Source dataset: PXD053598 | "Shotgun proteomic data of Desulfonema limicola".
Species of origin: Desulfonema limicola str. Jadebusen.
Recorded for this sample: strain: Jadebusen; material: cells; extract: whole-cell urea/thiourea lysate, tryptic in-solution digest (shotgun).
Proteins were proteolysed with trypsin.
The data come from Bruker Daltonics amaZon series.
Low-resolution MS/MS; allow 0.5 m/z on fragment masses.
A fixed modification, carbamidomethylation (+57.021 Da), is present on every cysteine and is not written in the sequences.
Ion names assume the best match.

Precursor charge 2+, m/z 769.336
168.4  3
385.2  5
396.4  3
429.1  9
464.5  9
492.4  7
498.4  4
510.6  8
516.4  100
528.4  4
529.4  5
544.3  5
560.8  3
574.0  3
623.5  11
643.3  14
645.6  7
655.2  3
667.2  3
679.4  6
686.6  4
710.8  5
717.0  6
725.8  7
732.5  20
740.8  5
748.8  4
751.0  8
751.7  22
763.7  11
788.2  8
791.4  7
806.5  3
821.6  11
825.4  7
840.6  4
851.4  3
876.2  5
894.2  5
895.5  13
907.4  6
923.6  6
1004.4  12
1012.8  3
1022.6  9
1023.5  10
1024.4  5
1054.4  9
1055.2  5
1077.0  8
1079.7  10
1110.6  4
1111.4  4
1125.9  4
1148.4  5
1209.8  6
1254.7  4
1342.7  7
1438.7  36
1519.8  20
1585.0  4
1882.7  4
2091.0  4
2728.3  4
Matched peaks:
y4: 516.4
y5: 645.6
y6: 732.5
y7: 895.5
y10: 1254.7
y12: 1438.7
b5: 528.4
b6: 643.3
b7: 806.5
b9: 1022.6
y4-H2O: 498.4
b9-H2O: 1004.4
a4: 385.2
ID: VPSEDDYSEPPFR
Estimated confidence: 0.99
Also possible: none
PTMs: none
Elemental formula: C68H96N16O25
Backbone bonds with an ion: 7 of 12
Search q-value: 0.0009
From protein: Quinone interacting membrane bound oxidoreductase, subunit B (qmoB, A0A975GFQ6)
Position in protein: 633-645
Species: Desulfonema limicola